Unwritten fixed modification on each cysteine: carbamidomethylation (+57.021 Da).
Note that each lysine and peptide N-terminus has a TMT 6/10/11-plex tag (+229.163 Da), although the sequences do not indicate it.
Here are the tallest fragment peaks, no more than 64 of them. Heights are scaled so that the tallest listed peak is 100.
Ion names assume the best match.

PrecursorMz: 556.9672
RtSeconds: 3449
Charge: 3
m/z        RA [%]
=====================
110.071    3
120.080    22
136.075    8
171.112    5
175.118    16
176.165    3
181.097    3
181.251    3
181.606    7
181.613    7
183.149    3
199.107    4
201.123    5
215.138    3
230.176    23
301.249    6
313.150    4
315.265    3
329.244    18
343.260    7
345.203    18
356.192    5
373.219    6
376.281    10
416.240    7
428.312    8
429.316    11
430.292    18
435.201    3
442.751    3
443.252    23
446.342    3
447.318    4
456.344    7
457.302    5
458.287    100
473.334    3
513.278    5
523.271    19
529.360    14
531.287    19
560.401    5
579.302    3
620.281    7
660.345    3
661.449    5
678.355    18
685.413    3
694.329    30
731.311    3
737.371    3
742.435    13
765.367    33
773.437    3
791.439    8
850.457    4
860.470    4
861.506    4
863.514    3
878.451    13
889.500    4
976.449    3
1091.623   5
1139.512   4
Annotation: 175.118 (y1); 373.219 (y3); 531.287 (y5); 678.355 (y6); 791.439 (y7); 416.240 (b2); 579.302 (b3); 694.329 (b4); 765.367 (b5); 878.451 (b6); 356.192 (y3-NH3); 513.278 (y5-H2O); 660.345 (y6-H2O); 773.437 (y7-H2O); 737.371 (a5); 850.457 (a6); 120.080 (immonium F); 136.075 (immonium Y)
Likeliest peptide: ADYDAIIFGTPTR - 0.99
Modifications: only the fixed ones
Chemical formula: C73[13C]4H118N17[15N]O23
Calculated mass: 1667.8722 Da
Precursor mass error: +4.5 ppm
Share of listed intensity explained: 33%
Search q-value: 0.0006
Specificity: one end was not made by the enzyme
Order not shown by the fragments: A1-D2, G9-T10, P11-T12

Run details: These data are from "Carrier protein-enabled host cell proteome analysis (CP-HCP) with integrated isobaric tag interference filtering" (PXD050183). The sample originates from Escherichia coli. Experimental condition: strain: DH5-alpha; material: cell lysate digest; medium: LB broth. Enzymatic digestion was performed using trypsin. The peptide ions were fragmented by HCD; the mass spectrometer was Orbitrap Fusion.